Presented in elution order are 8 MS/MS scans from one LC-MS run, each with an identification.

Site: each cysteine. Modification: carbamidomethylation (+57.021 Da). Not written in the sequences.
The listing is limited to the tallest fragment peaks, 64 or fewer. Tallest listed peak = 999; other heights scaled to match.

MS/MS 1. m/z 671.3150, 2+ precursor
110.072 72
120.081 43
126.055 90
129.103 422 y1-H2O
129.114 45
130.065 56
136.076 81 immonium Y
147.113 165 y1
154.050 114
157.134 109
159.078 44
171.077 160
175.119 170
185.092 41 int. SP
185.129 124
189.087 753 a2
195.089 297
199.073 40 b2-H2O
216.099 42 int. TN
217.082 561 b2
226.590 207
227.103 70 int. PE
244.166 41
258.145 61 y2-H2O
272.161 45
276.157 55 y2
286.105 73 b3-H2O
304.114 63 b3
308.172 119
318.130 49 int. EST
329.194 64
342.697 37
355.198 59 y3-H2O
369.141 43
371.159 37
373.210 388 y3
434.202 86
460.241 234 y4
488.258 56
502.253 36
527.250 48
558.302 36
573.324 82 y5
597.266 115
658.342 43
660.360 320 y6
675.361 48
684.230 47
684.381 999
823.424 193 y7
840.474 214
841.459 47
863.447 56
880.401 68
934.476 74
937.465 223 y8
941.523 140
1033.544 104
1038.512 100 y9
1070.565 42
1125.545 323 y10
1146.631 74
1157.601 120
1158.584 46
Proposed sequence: SESTNYSLSPEK 99%
Elemental formula: C56H88N14O24
Precursor mass error: +4.4 ppm
Matched intensity: 50%

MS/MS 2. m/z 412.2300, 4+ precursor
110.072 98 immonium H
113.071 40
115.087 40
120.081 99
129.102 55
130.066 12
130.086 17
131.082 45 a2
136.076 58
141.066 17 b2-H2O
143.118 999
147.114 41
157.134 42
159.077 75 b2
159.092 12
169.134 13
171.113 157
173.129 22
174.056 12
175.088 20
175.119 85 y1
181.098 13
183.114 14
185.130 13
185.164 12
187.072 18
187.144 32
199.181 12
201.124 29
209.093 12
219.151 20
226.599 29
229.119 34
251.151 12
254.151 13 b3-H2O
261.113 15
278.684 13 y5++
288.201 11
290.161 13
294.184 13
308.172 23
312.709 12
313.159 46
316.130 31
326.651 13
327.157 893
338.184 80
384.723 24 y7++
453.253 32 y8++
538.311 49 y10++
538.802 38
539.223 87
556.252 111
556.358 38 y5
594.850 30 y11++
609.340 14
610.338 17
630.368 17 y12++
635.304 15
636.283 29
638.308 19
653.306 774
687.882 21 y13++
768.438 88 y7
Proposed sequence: GTLDAIGLHPDGPVKR 90%
Elemental formula: C72H120N22O22
Precursor mass error: -2.3 ppm
Matched intensity: 13%

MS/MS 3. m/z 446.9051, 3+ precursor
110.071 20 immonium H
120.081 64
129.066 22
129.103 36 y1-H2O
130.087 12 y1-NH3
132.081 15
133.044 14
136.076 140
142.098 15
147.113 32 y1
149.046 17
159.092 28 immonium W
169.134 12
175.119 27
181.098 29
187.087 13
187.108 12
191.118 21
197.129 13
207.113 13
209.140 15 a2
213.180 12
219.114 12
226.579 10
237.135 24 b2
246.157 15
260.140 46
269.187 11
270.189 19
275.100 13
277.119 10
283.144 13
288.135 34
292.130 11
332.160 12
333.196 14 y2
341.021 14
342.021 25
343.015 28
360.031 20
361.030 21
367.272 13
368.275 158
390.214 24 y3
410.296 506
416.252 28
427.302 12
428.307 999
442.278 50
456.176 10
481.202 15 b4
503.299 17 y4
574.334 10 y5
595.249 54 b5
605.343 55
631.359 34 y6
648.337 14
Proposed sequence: HVEDNLGALGWK 90%
Elemental formula: C60H91N17O18
Precursor mass error: +15.4 ppm
Matched intensity: 12%

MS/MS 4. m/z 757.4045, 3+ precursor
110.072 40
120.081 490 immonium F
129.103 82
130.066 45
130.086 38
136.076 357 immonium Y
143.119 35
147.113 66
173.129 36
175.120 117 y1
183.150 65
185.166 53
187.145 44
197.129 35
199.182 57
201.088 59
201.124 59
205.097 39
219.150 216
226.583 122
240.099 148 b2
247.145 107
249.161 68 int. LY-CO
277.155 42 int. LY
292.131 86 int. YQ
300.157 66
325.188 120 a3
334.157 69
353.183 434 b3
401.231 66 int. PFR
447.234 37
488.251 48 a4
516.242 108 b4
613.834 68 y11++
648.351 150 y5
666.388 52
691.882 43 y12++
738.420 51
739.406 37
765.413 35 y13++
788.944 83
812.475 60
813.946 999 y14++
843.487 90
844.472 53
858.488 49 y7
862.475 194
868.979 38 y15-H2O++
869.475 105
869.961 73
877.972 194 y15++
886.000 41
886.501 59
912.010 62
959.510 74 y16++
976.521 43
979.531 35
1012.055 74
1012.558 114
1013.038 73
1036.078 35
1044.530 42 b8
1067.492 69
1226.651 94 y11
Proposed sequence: [Gln->pyro-Glu]-QQLYQPFRPPSSPIPTQFR 90%
Elemental formula: C106H156N28O28
Precursor mass error: +12.0 ppm
Matched intensity: 58%

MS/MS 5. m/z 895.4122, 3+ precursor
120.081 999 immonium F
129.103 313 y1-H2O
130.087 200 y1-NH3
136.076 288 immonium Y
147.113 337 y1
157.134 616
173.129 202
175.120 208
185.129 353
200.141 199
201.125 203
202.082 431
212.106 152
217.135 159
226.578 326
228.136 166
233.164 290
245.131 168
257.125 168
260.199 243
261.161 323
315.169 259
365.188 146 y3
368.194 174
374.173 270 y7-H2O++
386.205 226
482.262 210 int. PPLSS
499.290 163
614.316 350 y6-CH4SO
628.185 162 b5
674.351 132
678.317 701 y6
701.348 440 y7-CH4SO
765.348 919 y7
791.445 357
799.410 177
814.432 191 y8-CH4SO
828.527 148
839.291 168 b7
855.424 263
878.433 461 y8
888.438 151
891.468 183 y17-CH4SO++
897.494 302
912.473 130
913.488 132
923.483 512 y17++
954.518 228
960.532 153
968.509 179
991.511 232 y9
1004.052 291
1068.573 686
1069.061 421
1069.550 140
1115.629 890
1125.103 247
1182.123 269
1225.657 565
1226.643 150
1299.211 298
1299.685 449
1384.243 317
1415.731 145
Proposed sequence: GCSYCPNPPLSSPFELLSPSEAM[Oxidation]K 90%
Elemental formula: C116H178N28O39S3
Precursor mass error: +6.7 ppm
Matched intensity: 37%

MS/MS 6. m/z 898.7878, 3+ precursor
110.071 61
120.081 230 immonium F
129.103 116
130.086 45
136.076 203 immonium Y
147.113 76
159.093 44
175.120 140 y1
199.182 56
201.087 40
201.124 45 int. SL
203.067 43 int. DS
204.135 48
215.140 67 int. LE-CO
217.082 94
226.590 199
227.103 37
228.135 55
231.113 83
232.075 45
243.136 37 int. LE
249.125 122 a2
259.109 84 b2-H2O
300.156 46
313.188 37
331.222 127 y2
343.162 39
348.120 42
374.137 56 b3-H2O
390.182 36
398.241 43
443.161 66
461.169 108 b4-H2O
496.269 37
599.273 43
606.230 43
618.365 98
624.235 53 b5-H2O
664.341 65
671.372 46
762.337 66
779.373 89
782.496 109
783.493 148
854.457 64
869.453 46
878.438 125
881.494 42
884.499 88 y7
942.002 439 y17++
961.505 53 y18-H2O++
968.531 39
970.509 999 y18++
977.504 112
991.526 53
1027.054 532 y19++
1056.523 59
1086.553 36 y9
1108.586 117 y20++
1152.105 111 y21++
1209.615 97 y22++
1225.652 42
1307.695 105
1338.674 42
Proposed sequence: EFDSYLGPGSSLEILSDVPLEDRR 90%
Elemental formula: C118H184N30O42
Precursor mass error: +8.6 ppm
Matched intensity: 58%
Further peaks fit a co-eluting peptide: LGEHNIDVLEGNEQFINAAKIITHPNFNGNTLDNDIM[Oxidation]LIK/5 at m/z 899.06, with 147.113 y1 | 300.156 b3 | 664.341 b6 | 779.373 b7 | 878.438 b8 | 977.504 y8 | 991.526 b9

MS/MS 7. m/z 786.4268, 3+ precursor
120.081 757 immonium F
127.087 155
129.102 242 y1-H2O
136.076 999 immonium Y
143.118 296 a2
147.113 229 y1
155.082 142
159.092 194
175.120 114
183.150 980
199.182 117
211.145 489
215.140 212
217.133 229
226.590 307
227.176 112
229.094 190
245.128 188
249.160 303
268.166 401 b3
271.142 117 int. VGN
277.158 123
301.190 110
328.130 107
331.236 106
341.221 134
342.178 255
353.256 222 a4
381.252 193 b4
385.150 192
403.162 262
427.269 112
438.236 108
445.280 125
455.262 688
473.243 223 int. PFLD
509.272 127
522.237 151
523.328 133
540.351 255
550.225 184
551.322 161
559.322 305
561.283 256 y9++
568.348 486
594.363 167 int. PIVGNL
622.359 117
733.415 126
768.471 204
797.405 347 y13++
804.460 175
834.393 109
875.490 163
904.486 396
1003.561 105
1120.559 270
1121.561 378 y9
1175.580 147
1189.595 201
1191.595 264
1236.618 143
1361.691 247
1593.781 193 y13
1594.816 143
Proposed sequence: GLPIVGNLPFLDPDLHTYFTK 90%
Elemental formula: C113H169N25O30
Precursor mass error: +5.0 ppm
Matched intensity: 32%

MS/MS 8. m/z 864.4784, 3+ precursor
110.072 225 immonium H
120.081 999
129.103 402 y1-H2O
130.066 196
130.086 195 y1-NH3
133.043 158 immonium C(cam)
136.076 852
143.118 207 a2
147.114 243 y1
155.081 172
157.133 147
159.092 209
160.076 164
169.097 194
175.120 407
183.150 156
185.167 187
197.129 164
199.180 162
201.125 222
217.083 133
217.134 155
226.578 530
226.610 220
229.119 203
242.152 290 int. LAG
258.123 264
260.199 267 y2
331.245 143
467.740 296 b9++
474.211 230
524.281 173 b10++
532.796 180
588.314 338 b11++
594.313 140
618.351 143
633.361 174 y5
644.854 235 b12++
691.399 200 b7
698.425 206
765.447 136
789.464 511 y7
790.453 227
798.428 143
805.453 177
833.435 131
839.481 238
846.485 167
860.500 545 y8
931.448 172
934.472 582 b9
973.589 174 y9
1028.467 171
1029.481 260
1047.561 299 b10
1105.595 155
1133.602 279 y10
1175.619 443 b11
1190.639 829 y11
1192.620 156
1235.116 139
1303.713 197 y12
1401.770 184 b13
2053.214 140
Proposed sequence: IGHLGNVNELQLLGCLAGVEMILK 99%
Elemental formula: C114H195N31O33S2
Precursor mass error: +6.1 ppm
Matched intensity: 45%

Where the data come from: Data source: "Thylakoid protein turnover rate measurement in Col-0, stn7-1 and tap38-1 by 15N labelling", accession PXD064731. Sample: Arabidopsis thaliana. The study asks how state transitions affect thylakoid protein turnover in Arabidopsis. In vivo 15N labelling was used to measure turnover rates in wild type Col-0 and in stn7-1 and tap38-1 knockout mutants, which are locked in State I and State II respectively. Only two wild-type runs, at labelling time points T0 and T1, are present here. Thylakoid proteins reduced (TCEP), alkylated (iodoacetamide), trypsin in-solution digest, C18 desalting; nano-LC (Ultimate 3000, PepMap C18) on Orbitrap Exploris 240 with a long acetonitrile gradient; 15N metabolic labelling for turnover. Sample details: strain: Col-0; genotype: wild type; treatment: 15N metabolic labelling. Digestion of the proteins employed trypsin. Precursors were fragmented using HCD; instrument: Orbitrap Exploris 240.